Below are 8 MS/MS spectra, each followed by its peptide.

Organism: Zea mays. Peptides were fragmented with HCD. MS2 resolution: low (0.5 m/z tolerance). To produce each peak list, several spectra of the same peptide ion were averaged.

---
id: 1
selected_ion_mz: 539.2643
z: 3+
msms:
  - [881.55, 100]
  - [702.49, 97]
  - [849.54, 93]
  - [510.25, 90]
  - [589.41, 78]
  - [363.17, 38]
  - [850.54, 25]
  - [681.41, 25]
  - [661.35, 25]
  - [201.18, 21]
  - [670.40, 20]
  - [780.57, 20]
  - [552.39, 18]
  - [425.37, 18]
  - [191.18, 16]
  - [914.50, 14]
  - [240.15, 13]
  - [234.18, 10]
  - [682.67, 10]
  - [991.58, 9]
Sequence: EHNM[+15.9949]PAAFLDDVIK
Confidence in the match: 90%
Competing matches: none
Theoretical neutral mass: 1614.7712 Da
Matched intensity: 65%
Backbone bonds with an ion: 5 of 13
Residues the ladder does not order: E1-N3, M4-P5, D10-K14
Fragment assignments:
- 191.18: b3^2
- 363.17: b3-H2O
- 425.37: y7^2
- 510.25: b4-H2O
- 589.41: y5
- 702.49: y6
- 849.54: y7
- 850.54: y7 M+1
- 914.50: b8
- 991.58: y9

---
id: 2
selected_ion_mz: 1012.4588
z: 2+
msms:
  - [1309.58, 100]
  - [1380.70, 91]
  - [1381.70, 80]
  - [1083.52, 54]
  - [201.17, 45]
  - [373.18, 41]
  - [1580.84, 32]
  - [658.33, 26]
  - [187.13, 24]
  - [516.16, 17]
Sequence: ADGAEAEAEPWLAAHGDASR
Confidence in the match: 90%
Competing matches: none
Theoretical neutral mass: 2022.9031 Da
Matched intensity: 75%
Backbone bonds with an ion: 5 of 19
Residues the ladder does not order: A1-D2, G3-E5, A6-E7, E9-P10, W11-R20
Fragment assignments:
- 187.13: b2
- 1083.52: y10
- 1309.58: y12
- 1380.70: y13
- 1381.70: y13 M+1
- 1580.84: y15

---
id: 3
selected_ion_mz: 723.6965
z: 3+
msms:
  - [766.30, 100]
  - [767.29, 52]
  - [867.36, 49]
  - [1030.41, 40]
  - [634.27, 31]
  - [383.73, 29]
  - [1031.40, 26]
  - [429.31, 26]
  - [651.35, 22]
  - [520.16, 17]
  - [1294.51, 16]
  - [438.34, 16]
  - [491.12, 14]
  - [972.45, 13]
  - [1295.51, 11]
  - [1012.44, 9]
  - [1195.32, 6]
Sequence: AGVKDYKLTYYTPEYETK
Confidence in the match: 90%
Competing matches: none
Theoretical neutral mass: 2168.0678 Da
Matched intensity: 82%
Backbone bonds with an ion: 5 of 17
Residues the ladder does not order: A1-Y6, K7-L8, T9-Y10, P13-K18
Fragment assignments:
- 383.73: y6^2
- 438.34: b8^2
- 634.27: b6
- 651.35: y5-H2O
- 766.30: y6
- 767.29: y6 M+1
- 867.36: y7
- 1030.41: y8
- 1031.40: y8 M+1
- 1294.51: y10
- 1295.51: y10 M+1

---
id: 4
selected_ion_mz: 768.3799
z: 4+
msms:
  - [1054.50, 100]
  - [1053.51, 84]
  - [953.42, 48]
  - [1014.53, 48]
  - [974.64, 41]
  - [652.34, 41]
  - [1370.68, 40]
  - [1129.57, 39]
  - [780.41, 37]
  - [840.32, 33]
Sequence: DDINSAHSLAVEATYINQNFSQQVLHR
Confidence in the match: 90%
Competing matches: none
Theoretical neutral mass: 3069.4904 Da
Matched intensity: 57%
Backbone bonds with an ion: 7 of 26
Residues the ladder does not order: D1-S8, A10-V11, E12-I16, N17-N19, F20-S21, Q23-R27
Fragment assignments:
- 652.34: y5
- 780.41: y6
- 840.32: b8
- 953.42: b9
- 974.64: y16^2
- 1014.53: y8
- 1370.68: y11

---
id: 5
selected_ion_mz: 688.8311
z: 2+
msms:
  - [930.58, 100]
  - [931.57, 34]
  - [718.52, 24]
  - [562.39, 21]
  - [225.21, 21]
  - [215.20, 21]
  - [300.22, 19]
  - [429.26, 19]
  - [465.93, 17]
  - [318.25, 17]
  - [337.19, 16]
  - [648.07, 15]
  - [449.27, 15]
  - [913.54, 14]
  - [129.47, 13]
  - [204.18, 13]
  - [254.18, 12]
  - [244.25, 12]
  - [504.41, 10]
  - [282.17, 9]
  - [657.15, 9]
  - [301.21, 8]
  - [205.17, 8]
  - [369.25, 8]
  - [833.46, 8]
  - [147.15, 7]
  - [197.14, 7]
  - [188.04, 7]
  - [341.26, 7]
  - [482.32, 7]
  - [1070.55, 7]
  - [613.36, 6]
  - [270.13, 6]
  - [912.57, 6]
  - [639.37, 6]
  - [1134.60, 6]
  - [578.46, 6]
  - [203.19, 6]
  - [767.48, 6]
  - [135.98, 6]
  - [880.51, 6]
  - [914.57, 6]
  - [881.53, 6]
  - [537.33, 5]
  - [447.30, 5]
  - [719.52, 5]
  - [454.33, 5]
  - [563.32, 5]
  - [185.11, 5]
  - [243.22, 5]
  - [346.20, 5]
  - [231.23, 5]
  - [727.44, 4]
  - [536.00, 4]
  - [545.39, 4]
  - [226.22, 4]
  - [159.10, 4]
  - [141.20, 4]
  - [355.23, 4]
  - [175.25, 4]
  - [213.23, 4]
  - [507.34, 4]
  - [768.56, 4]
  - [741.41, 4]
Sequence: ELGM[+15.9949]PDGVLMNGK
Confidence in the match: 99%
Competing matches: none
Theoretical neutral mass: 1375.6476 Da
Matched intensity: 60%
Backbone bonds with an ion: 10 of 12
Residues the ladder does not order: E1-L2, G7-V8
Fragment assignments:
- 147.15: y1
- 204.18: y2
- 215.20: a2
- 225.21: b2-H2O
- 243.22: b2
- 282.17: b3-H2O
- 300.22: b3
- 318.25: y3
- 429.26: b4-H2O
- 447.30: b4
- 449.27: y4
- 465.93: y9^2
- 545.39: y5-NH3
- 562.39: y5
- 563.32: y5 M+1
- 718.52: y7
- 719.52: y7 M+1
- 833.46: y8
- 912.57: y9-H2O
- 913.54: y9-NH3
- 914.57: y9-NH3 M+1
- 930.58: y9
- 931.57: y9 M+1
- 1134.60: y11

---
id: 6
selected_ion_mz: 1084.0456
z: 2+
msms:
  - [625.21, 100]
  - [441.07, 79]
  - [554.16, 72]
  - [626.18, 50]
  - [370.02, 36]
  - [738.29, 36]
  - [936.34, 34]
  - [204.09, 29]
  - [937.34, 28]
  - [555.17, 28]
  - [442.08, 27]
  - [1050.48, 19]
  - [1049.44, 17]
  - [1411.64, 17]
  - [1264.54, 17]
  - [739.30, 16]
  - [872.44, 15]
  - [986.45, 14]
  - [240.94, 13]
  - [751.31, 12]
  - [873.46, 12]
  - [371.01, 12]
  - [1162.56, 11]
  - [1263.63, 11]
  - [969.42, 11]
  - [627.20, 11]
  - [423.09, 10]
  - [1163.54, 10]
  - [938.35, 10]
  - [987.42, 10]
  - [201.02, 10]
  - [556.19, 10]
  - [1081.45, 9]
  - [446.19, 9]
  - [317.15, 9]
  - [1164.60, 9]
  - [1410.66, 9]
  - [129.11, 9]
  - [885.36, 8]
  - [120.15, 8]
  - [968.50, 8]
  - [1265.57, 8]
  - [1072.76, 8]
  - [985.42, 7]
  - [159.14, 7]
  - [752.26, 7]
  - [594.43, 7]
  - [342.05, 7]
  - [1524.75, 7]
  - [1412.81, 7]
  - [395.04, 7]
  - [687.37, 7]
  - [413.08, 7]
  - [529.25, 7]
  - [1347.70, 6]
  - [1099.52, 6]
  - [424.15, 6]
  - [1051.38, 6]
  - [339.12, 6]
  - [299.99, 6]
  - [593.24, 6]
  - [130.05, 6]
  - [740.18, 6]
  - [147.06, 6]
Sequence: EEEALALFTLIGQ[+0.9840]SAM[+15.9949]EIGK
Confidence in the match: 99%
Competing matches: none
Theoretical neutral mass: 2166.0766 Da
Matched intensity: 73%
Backbone bonds with an ion: 12 of 19
Residues the ladder does not order: E1-A6, G12-Q13, S14-A15
Fragment assignments:
- 120.15: immonium F
- 129.11: y1-H2O
- 147.06: y1
- 204.09: y2
- 240.94: b2-H2O
- 317.15: y3
- 370.02: b3-H2O
- 371.01: b3-H2O M+1
- 441.07: b4-H2O
- 442.08: b4-H2O M+1
- 446.19: y4
- 554.16: b5-H2O
- 555.17: b5-H2O M+1
- 593.24: y5
- 625.21: b6-H2O
- 626.18: b6-H2O M+1
- 738.29: b7-H2O
- 739.30: b7-H2O M+1
- 751.31: y7
- 752.26: y7 M+1
- 885.36: b8-H2O
- 937.34: y9
- 938.35: y9 M+1
- 986.45: b9-H2O
- 987.42: b9-H2O M+1
- 1050.48: y10
- 1051.38: y10 M+1
- 1099.52: b10-H2O
- 1163.54: y11
- 1164.60: y11 M+1
- 1264.54: y12
- 1265.57: y12 M+1
- 1411.64: y13
- 1412.81: y13 M+1
- 1524.75: y14

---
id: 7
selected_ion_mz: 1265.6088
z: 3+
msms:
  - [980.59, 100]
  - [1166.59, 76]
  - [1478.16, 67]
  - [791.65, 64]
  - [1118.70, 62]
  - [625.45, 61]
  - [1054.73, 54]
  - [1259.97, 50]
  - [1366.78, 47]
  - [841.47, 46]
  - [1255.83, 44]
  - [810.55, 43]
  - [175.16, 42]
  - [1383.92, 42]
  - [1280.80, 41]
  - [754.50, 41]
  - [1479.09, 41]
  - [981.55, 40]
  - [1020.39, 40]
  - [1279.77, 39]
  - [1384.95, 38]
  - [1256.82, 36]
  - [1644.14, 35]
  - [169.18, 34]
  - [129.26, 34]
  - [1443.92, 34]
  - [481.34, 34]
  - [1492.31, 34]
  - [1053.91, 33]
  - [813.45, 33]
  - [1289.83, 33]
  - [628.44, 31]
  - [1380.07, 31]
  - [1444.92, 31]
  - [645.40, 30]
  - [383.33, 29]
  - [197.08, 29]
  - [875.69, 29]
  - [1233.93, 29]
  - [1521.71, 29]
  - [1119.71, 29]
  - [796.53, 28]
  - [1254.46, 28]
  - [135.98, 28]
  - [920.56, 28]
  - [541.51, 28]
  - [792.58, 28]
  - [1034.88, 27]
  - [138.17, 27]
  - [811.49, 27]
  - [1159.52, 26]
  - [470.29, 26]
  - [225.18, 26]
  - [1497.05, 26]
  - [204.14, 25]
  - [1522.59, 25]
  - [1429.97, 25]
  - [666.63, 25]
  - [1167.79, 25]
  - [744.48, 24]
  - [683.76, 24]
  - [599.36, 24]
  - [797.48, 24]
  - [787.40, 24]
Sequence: EGDSEVHSPVVYDDAGVTYMFIQHNNVFLLTAAR
Confidence in the match: 90%
Competing matches: none
Theoretical neutral mass: 3793.8046 Da
Matched intensity: 36%
Backbone bonds with an ion: 11 of 33
Residues the ladder does not order: E1-H7, P9-V10, V11-V17, T18-M20, N25-V27, F28-A33
Fragment assignments:
- 169.18: b2-H2O
- 175.16: y1
- 599.36: b6-H2O
- 628.44: y11^2
- 754.50: b7
- 791.65: y7
- 792.58: y7 M+1
- 841.47: b8
- 1020.39: y17^2
- 1118.70: y10
- 1119.71: y10 M+1
- 1255.83: y11
- 1256.82: y11 M+1
- 1259.97: prec-H2O^3
- 1380.07: y24^2
- 1383.92: y12
- 1384.95: y12 M+1
- 1478.16: y26^2
- 1497.05: y13
- 1521.71: y27^2
- 1644.14: y14

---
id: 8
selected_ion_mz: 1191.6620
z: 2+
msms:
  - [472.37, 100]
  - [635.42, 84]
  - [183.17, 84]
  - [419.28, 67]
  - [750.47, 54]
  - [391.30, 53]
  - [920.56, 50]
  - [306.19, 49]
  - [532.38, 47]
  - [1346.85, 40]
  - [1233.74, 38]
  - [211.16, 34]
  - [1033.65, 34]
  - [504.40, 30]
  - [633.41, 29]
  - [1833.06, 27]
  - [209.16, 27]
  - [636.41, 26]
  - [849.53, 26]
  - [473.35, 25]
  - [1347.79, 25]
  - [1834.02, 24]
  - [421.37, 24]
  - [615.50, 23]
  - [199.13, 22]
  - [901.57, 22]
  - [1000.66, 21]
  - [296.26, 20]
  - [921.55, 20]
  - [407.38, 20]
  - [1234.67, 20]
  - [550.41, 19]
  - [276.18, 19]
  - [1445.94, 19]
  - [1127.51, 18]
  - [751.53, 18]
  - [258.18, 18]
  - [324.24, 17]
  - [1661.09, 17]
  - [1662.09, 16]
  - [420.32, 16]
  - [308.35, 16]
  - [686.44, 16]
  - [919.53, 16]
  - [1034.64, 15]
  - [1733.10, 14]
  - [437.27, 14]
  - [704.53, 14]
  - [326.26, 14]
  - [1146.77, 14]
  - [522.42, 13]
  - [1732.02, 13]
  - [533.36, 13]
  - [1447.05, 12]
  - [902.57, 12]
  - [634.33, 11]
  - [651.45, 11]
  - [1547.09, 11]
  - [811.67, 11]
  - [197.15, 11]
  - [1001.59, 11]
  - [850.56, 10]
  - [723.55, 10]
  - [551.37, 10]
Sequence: EPPLITANTVLSILAVDYPVEK
Confidence in the match: 99%
Competing matches: none
Theoretical neutral mass: 2381.3094 Da
Matched intensity: 75%
Backbone bonds with an ion: 18 of 21
Residues the ladder does not order: P19-V20, E21-K22
Fragment assignments:
- 199.13: a2
- 209.16: b2-H2O
- 258.18: y2-H2O
- 276.18: y2
- 296.26: a3
- 306.19: b3-H2O
- 324.24: b3
- 419.28: b4-H2O
- 420.32: b4-H2O M+1
- 437.27: b4
- 472.37: y4
- 473.35: y4 M+1
- 522.42: a5
- 532.38: b5-H2O
- 533.36: b5-H2O M+1
- 550.41: b5
- 633.41: b6-H2O
- 634.33: b6-H2O M+1
- 635.42: y5
- 636.41: y5 M+1
- 651.45: b6
- 704.53: b7-H2O
- 723.55: y13^2
- 750.47: y6
- 751.53: y6 M+1
- 849.53: y7
- 850.56: y7 M+1
- 919.53: b9-H2O
- 920.56: y8
- 921.55: y8 M+1
- 1033.65: y9
- 1034.64: y9 M+1
- 1127.51: y21^2
- 1146.77: y10
- 1233.74: y11
- 1234.67: y11 M+1
- 1346.85: y12
- 1347.79: y12 M+1
- 1445.94: y13
- 1447.05: y13 M+1
- 1547.09: y14
- 1661.09: y15
- 1662.09: y15 M+1
- 1732.02: y16
- 1733.10: y16 M+1
- 1833.06: y17
- 1834.02: y17 M+1